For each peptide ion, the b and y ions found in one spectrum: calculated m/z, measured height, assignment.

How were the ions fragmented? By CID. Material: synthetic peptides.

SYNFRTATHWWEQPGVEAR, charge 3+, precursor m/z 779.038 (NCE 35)
246.156(10%) [y_2], 314.674(1%) [y_6^2], 365.146(2%) [b_3], 375.199(6%) [y_3], 443.225(1%) [y_8^2], 471.227(2%) [b_8^2], 474.267(2%) [y_4], 512.214(2%) [b_4],
531.289(15%) [y_5], 536.265(1%) [y_9^2], 539.757(37%) [b_9^2], 628.341(96%) [y_6], 629.304(41%) [y_10^2], 632.797(44%) [b_10^2], 668.315(6%) [b_5], 697.834(14%) [y_11^2],
725.836(68%) [b_11^2], 748.357(14%) [y_12^2], 756.400(43%) [y_7], 769.363(5%) [b_6], 790.357(23%) [b_12^2], 834.400(2%) [y_14^2], 840.400(17%) [b_7], 854.387(100%) [b_13^2],
885.442(52%) [y_8], 902.913(2%) [b_14^2], 912.450(5%) [y_15^2], 931.424(4%) [b_15^2], 941.448(16%) [b_8], 980.958(7%) [b_16^2], 985.985(4%) [y_16^2], 1043.006(3%) [y_17^2],
1045.479(45%) [b_17^2], 1071.522(60%) [y_9], 1078.506(45%) [b_9], 1080.998(11%) [b_18^2], 1124.538(2%) [y_18^2], 1257.601(19%) [y_10], 1264.586(8%) [b_10], 1394.660(2%) [y_11],
1579.708(2%) [b_12], 1707.766(2%) [b_13]

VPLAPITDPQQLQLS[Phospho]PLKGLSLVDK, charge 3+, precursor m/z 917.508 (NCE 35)
310.213(2%) [b_3], 361.208(1%) [y_3], 381.250(12%) [b_4], 474.292(1%) [y_4], 535.334(3%) [y_10^2], 561.324(4%) [y_5], 591.386(2%) [b_6], 618.834(1%) [y_11^2],
674.408(2%) [y_6], 675.376(1%) [y_12^2], 692.434(1%) [b_7], 731.430(11%) [y_7], 795.947(2%) [y_14^2], 807.461(10%) [b_8], 859.525(6%) [y_8], 924.006(17%) [y_16^2],
972.609(41%) [y_9], 1030.045(6%) [y_18^2], 1032.572(5%) [b_10], 1039.058(2%) [b_19^2], 1069.662(6%) [y_10], 1080.569(12%) [y_19^2], 1137.111(63%) [y_20^2], 1139.116(1%) [b_21^2],
1160.631(2%) [b_11], 1185.638(100%) [y_21^2], 1221.156(14%) [y_22^2], 1236.660(2%) [y_11], 1273.715(1%) [b_12], 1277.698(9%) [y_23^2], 1302.706(3%) [b_24^2], 1349.744(1%) [y_12]

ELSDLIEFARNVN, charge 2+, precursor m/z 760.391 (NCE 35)
243.134(1%) [b_2], 346.172(3%) [y_3], 360.693(1%) [y_6^2], 425.214(5%) [y_7^2], 445.193(2%) [b_4], 481.756(1%) [y_8^2], 502.273(16%) [y_4], 538.298(9%) [y_9^2],
558.277(10%) [b_5], 573.310(14%) [y_5], 587.809(8%) [b_10^2], 595.812(3%) [y_10^2], 639.328(5%) [y_11^2], 644.830(39%) [b_11^2], 671.361(27%) [b_6], 694.364(100%) [b_12^2],
695.870(14%) [y_12^2], 720.379(16%) [y_6], 800.404(7%) [b_7], 849.421(26%) [y_7], 947.472(7%) [b_8], 962.505(12%) [y_8], 1018.509(16%) [b_9], 1075.589(3%) [y_9],
1174.610(13%) [b_10], 1190.616(2%) [y_10], 1277.648(2%) [y_11], 1288.653(9%) [b_11], 1387.722(4%) [b_12]

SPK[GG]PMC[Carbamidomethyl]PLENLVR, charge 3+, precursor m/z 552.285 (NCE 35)
175.119(3%) [y_1], 185.092(3%) [b_2], 274.187(6%) [y_2], 315.682(2%) [y_5^2], 328.165(6%) [b_5^2], 387.271(6%) [y_3], 408.181(72%) [b_6^2], 420.751(100%) [y_7^2],
427.230(16%) [b_3], 456.707(11%) [b_7^2], 500.766(16%) [y_8^2], 501.314(35%) [y_4], 513.249(51%) [b_8^2], 524.283(12%) [b_4], 577.770(22%) [b_9^2], 614.812(18%) [y_10^2],
630.357(52%) [y_5], 634.792(6%) [b_10^2], 655.323(10%) [b_5], 691.334(92%) [b_11^2], 735.881(15%) [y_11^2], 740.868(6%) [b_12^2], 743.441(9%) [y_6], 784.408(2%) [y_12^2],
815.354(36%) [b_6], 840.494(58%) [y_7], 1025.491(2%) [b_8]

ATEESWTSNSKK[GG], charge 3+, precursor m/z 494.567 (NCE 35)
173.092(11%) [b_2], 261.156(7%) [y_1], 295.666(4%) [y_4^2], 302.135(3%) [b_3], 339.182(19%) [y_5^2], 389.251(17%) [y_2], 431.177(9%) [b_4], 476.283(36%) [y_3],
482.746(100%) [y_7^2], 518.209(6%) [b_5], 526.262(19%) [y_8^2], 590.326(36%) [y_4], 611.273(14%) [b_11^2], 655.305(68%) [y_10^2], 677.358(19%) [y_5], 704.289(6%) [b_6],
705.828(11%) [y_11^2], 778.405(5%) [y_6], 805.336(2%) [b_7]

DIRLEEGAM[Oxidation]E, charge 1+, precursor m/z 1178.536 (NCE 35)
385.219(2%) [b_3], 627.346(9%) [b_5], 756.389(28%) [b_6], 813.410(1%) [b_7], 884.447(4%) [b_8], 950.425(3%) [y_8], 1031.483(7%) [b_9], 1063.509(100%) [y_9]

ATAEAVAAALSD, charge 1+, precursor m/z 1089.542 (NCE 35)
543.277(3%) [b_6], 547.272(2%) [y_6], 614.314(7%) [b_7], 646.341(1%) [y_7], 685.352(20%) [b_8], 756.389(59%) [b_9], 869.473(100%) [b_10], 956.505(69%) [b_11]

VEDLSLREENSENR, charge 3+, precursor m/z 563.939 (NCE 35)
229.118(7%) [b_2], 344.145(4%) [b_3], 457.229(2%) [b_4], 505.237(1%) [y_4], 517.237(3%) [y_8^2], 536.269(1%) [b_9^2], 573.779(6%) [y_9^2], 617.295(12%) [y_10^2],
619.279(3%) [y_5], 673.837(10%) [y_11^2], 731.350(100%) [y_12^2], 795.871(8%) [y_13^2]

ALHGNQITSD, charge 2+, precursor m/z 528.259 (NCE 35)
185.128(1%) [b_2], 221.077(54%) [y_2], 322.187(51%) [b_3], 367.701(4%) [b_7^2], 379.209(2%) [b_4], 418.225(15%) [b_8^2], 435.209(13%) [y_4], 436.199(3%) [y_8^2],
461.741(41%) [b_9^2], 493.252(7%) [b_5], 563.267(2%) [y_5], 621.310(16%) [b_6], 734.394(100%) [b_7], 835.442(79%) [b_8], 922.474(3%) [b_9]

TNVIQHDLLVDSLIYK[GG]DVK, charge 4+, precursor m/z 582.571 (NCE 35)
216.098(11%) [b_2], 246.181(14%) [y_2], 302.177(1%) [y_4^2], 315.166(6%) [b_3], 361.208(4%) [y_3], 383.708(11%) [y_5^2], 398.884(1%) [y_9^3], 404.701(1%) [b_7^2],
428.250(3%) [b_4], 431.906(2%) [y_10^3], 440.250(10%) [y_6^2], 461.243(3%) [b_8^2], 469.601(4%) [y_11^3], 496.792(5%) [y_7^2], 507.296(7%) [y_12^3], 517.785(9%) [b_9^2],
540.308(7%) [y_8^2], 545.638(4%) [y_13^3], 556.309(7%) [b_5], 567.319(13%) [b_10^2], 591.324(2%) [y_14^3], 597.822(3%) [y_9^2], 603.346(15%) [y_4], 624.833(7%) [b_11^2],
634.011(15%) [y_15^3], 647.356(10%) [y_10^2], 656.358(5%) [b_16^3], 668.349(18%) [b_12^2], 671.705(46%) [y_16^3], 693.368(5%) [b_6], 694.700(9%) [b_17^3], 703.898(19%) [y_11^2],
704.728(100%) [y_17^3], 724.891(7%) [b_13^2], 727.723(1%) [b_18^3], 742.742(7%) [y_18^3], 760.440(11%) [y_12^2], 766.409(39%) [y_5], 781.433(13%) [b_14^2], 808.395(3%) [b_7],
817.954(3%) [y_13^2], 862.965(1%) [b_15^2], 879.493(13%) [y_6], 886.483(3%) [y_14^2], 921.479(2%) [b_8], 950.512(2%) [y_15^2], 984.033(2%) [b_16^2], 1034.563(3%) [b_9],
1041.547(3%) [b_17^2], 1133.631(1%) [b_10]